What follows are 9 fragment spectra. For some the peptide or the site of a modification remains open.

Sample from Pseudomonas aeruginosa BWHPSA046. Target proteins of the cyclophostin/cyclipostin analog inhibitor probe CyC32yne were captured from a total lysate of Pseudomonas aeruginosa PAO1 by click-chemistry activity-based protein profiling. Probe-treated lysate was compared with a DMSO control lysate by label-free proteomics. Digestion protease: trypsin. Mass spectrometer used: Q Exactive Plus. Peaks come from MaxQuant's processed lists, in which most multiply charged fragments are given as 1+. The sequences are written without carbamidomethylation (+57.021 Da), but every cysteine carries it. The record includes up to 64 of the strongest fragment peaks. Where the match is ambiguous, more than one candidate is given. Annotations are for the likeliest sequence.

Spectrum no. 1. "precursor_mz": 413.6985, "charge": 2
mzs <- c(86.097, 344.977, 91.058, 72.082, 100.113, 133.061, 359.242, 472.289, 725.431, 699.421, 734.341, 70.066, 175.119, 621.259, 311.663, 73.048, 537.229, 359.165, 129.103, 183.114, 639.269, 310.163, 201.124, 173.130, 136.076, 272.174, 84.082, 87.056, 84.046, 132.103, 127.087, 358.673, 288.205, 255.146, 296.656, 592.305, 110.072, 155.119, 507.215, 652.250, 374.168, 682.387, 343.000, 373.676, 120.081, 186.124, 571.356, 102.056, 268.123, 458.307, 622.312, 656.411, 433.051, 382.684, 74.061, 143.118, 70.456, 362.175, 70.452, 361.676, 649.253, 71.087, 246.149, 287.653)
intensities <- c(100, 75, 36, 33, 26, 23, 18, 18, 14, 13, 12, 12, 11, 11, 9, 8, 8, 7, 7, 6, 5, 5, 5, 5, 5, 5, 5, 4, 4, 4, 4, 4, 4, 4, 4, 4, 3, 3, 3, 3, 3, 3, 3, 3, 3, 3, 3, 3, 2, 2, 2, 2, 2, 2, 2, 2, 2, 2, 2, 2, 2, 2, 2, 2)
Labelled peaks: no ion series assigned
Likeliest peptide: not identified

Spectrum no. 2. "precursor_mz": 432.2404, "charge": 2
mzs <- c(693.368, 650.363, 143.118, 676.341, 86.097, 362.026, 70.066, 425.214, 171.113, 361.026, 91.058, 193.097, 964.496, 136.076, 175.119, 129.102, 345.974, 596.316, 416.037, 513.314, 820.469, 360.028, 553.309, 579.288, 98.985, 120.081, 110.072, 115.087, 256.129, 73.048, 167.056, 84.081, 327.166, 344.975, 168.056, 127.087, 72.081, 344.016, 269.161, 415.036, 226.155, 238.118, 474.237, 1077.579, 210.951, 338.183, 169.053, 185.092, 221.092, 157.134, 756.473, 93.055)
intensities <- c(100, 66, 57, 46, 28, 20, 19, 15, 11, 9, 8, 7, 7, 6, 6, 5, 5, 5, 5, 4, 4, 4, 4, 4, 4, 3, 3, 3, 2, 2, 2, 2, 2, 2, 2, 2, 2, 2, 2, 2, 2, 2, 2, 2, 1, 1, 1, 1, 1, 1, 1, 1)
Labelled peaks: no ion series assigned
Likeliest peptide: no confident match

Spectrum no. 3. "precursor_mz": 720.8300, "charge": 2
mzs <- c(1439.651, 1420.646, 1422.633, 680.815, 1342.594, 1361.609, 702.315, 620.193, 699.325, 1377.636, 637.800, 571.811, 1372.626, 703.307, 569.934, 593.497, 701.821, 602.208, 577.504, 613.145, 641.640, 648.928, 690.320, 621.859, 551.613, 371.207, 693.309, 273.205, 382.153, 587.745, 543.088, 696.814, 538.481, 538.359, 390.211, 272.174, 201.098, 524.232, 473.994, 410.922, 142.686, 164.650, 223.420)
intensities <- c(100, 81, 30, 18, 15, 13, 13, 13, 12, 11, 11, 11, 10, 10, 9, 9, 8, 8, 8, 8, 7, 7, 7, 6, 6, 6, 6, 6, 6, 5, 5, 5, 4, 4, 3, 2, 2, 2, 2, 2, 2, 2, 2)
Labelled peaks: no ion series assigned
Likeliest peptide: no reliable match

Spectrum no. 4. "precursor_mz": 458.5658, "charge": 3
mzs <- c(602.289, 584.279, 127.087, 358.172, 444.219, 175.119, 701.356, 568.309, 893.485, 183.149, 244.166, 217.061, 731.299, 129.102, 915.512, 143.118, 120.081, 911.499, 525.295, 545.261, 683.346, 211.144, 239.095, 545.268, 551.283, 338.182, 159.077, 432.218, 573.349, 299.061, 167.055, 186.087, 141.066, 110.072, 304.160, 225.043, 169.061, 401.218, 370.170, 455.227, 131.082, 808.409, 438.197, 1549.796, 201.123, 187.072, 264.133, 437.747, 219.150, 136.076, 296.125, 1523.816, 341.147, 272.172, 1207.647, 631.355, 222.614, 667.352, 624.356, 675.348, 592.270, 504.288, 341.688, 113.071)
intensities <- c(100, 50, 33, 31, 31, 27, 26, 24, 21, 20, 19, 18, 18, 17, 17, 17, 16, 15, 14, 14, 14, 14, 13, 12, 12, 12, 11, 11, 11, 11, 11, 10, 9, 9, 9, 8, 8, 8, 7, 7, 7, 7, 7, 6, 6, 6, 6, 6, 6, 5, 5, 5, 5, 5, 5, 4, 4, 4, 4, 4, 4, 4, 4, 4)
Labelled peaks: no ion series assigned
Likeliest peptide: unassigned

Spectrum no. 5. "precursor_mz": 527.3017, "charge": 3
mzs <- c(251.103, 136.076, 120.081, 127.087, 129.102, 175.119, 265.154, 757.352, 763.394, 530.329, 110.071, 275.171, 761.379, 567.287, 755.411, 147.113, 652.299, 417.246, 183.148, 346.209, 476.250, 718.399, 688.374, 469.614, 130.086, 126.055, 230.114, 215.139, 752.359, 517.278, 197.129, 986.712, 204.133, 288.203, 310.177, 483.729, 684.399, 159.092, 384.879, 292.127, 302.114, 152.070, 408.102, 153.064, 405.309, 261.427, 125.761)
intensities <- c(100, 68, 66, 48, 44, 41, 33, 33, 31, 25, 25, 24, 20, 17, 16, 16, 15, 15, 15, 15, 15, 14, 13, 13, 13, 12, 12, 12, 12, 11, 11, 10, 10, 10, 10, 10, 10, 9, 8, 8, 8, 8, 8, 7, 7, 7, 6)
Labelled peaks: no ion series assigned
Likeliest peptide: no reliable match

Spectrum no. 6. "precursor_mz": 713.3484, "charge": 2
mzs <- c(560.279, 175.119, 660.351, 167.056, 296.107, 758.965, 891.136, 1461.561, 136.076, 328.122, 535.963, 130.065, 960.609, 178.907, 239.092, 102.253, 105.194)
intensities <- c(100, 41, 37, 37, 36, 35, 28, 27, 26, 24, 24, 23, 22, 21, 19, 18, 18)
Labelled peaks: no ion series assigned
Likeliest peptide: none found

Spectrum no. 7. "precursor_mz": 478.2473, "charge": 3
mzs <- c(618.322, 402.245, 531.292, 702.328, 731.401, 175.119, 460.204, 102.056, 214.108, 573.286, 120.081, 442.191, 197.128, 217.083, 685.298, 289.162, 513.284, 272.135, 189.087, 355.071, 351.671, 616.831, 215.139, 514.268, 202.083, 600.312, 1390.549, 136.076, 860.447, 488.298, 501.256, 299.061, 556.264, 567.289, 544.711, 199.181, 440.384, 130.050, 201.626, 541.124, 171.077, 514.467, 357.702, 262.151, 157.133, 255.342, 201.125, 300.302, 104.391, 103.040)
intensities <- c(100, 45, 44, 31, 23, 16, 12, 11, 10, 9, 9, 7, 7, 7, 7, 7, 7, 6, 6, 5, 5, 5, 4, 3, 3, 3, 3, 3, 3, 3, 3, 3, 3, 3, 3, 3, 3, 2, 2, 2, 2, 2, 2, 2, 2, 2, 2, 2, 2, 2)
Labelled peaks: no ion series assigned
Likeliest peptide: not identified

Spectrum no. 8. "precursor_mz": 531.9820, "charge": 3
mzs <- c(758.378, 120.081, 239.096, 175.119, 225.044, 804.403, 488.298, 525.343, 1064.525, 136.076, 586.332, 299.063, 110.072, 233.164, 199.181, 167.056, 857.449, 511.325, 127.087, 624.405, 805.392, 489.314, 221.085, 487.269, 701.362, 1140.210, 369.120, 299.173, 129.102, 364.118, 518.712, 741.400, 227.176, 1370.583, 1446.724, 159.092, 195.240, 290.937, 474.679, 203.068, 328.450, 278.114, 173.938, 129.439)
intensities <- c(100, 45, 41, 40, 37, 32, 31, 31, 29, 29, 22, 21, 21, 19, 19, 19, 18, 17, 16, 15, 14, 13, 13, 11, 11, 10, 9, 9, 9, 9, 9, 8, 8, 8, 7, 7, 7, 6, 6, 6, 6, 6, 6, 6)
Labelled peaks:
y_1 175.119
y_4 487.269
y_5 586.332
y_6 701.362
y_7 758.378
y_8 857.449
b_2 227.176
b_6 525.343
b_7 624.405
a_2 199.181
internal GAAV 299.173
Likeliest peptide: LLGAAVVIVGDVNPTR
Confidence: 99%
PTMs: none | Formula: C71H124N20O21 | Precursor mass error: -0.5 ppm | Intensity explained: 35%

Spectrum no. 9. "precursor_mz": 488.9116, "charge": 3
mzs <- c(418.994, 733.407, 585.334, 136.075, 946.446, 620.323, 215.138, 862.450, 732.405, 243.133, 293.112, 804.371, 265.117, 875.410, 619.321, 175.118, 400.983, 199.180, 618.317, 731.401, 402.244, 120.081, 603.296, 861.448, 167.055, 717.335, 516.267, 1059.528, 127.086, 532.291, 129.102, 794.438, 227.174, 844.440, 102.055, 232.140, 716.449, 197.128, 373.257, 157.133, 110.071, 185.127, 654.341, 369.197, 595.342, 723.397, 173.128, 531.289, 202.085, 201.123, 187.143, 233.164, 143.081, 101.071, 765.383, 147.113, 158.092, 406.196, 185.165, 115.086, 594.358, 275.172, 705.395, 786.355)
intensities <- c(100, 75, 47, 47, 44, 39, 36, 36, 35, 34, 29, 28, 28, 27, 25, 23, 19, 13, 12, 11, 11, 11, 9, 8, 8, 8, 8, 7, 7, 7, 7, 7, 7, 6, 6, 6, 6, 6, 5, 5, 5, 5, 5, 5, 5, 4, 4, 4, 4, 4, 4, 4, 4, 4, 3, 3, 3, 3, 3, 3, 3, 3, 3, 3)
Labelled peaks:
y_1 175.118
y_2 232.140
y_3 369.197
y_4 516.267
y_5 603.296
y_6 717.335
y_7 804.371
y_8 875.410
y_9 946.446
y_10 1059.528
b_2 293.112
b_3 406.196
y_1-NH3 158.092
y_7-H2O 786.355
a_2 265.117
imm(E) 102.055
imm(H) 110.071
imm(F) 120.081
imm(Y) 136.075
Likeliest peptide: YEIIAASNSFHGR
Confidence: 99%
PTMs: none | Formula: C65H97N19O20 | Precursor mass error: -1.9 ppm | Intensity explained: 32%